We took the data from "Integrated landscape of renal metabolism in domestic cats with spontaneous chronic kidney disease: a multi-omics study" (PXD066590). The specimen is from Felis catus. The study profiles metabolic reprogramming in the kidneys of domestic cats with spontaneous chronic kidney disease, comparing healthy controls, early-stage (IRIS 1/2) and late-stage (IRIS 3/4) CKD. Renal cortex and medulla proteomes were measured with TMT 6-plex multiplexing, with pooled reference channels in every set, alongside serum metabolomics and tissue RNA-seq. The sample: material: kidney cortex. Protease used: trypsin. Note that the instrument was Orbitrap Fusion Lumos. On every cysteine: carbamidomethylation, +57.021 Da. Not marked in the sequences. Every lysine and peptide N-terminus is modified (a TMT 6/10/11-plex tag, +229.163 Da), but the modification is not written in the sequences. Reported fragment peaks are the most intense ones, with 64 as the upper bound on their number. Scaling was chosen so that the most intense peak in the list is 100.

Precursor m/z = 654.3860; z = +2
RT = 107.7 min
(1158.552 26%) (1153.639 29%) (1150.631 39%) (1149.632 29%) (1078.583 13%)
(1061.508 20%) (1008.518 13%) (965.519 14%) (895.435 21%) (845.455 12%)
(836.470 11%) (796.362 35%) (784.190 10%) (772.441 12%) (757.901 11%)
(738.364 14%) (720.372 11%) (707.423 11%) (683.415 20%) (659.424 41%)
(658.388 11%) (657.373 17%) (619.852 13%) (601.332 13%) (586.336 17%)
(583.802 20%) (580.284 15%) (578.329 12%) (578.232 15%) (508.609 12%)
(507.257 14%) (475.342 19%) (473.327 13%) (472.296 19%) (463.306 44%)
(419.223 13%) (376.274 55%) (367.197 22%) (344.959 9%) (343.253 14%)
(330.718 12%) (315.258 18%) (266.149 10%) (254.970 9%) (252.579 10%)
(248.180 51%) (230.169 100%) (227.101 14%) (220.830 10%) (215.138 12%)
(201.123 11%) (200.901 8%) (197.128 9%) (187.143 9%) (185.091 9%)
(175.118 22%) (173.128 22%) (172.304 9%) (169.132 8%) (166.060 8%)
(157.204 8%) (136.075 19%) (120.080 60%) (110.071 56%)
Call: IEEMLSK
Confidence: 0.95
Alternatives: none
PTMs: only the fixed ones; Chemical formula: C52[13C]8H104N10[15N]2O17S; Calculated mass: 1306.7572 Da; Precursor mass error: +0.2 ppm; Explained intensity: 25%; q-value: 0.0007; Species: Felis catus
Peak identities: intact tag at 230.169 | a(1) at 315.258 | b(1) at 343.253 | y(1) at 376.274 | y(2) at 463.306 | b(2) at 472.296 | b(3) at 601.332 | y(4) at 707.423 | y(5) at 836.470 | b(5) at 845.455 | y(6) at 965.519